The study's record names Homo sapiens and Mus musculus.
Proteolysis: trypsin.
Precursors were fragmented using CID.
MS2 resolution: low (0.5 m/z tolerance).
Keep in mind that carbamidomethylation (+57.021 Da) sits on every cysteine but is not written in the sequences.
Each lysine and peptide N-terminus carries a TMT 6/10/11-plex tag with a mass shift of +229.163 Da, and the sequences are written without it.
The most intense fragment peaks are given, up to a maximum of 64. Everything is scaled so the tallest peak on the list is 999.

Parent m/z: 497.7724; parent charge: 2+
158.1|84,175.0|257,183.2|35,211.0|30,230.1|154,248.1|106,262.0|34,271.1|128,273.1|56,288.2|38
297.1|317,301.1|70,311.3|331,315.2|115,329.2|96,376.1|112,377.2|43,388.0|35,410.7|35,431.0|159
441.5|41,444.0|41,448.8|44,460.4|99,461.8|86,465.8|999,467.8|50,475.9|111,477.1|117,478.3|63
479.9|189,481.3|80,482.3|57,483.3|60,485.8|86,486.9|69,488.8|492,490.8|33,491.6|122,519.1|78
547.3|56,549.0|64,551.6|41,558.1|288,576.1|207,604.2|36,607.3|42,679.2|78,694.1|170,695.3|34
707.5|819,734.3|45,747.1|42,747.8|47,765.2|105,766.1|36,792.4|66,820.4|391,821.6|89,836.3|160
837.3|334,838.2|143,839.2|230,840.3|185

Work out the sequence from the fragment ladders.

The precursor's neutral mass is 993.530 Da, given m/z 497.7724 and charge 2+.

The y ladder begins at 19.018 (water plus a proton) and is read from the C-terminus:
y1 175.0: +156.0 = R
y2 288.2: +113.2 = L/I
y4 475.9: +187.7 = a gap that could be G + M, or S + T
y5 607.3: +131.4 = M
y6 694.1: +86.8 = S
Subtract the last y ion from the whole peptide (MH+): 300.4 = A with the terminal +229.16

Start at 1.007 (a proton) and follow the b series from the N-terminus:
b1 301.1: +300.1 = A with the terminal +229.16
b2 388.0: +86.9 = S
b3 519.1: +131.1 = M
b4 576.1: +57.0 = G
b6 820.4: +244.3 = a gap that could be D + E, or F + P, or L/I + M, or M(+15.99) + P
Gap from the last b ion to MH+ - H2O: 156.1 = R

Across the two ladders, b 576.1 to the complement of y 288.2: 131.2 = M

matched_peptide = ASMGMLR; calculated_mass = 993.530 Da. The steps do not tell L from I, so the letters chosen there are not shown by the ladders.

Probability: 0.98
Assignments: {"y1": 175.0, "y2-NH3": 271.1, "a1": 273.1, "y2": 288.2, "b1": 301.1, "b2": 388.0, "y4": 475.9, "p-H2O 2+": 488.8, "b3": 519.1, "b4-H2O": 558.1, "b4": 576.1, "y5": 607.3, "a5": 679.2, "y6": 694.1, "y6 isotope": 695.3, "b6": 820.4}